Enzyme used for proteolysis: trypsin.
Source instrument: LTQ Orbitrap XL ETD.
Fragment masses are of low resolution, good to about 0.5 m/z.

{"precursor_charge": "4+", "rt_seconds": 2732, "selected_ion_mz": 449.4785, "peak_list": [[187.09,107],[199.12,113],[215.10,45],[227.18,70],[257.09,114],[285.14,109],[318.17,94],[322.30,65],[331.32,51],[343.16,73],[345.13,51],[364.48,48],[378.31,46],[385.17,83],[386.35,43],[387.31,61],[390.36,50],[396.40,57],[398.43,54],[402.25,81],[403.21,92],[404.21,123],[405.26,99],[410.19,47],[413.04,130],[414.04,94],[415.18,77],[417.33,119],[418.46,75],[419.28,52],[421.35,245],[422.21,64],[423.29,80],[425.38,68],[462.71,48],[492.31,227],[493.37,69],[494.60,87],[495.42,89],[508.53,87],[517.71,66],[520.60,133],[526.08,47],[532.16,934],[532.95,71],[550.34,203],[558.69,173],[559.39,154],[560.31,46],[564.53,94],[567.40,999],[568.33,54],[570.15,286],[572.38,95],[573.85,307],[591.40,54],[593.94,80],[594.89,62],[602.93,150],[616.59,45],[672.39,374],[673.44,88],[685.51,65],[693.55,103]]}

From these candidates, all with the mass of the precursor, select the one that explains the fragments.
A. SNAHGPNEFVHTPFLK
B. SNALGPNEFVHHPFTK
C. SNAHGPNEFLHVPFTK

C; SNAHGPNEFLHVPFTK.

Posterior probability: 99%
Marked peaks:
404.21 b8(2+)
410.19 b4
421.35 y7(2+)
492.31 y4
493.37 y4 iso1
508.53 y13(3+)
532.16 y14(3+)
559.39 y9(2+)
570.15 y15(3+)
591.40 y5
602.93 b11(2+)
693.55 y12(2+)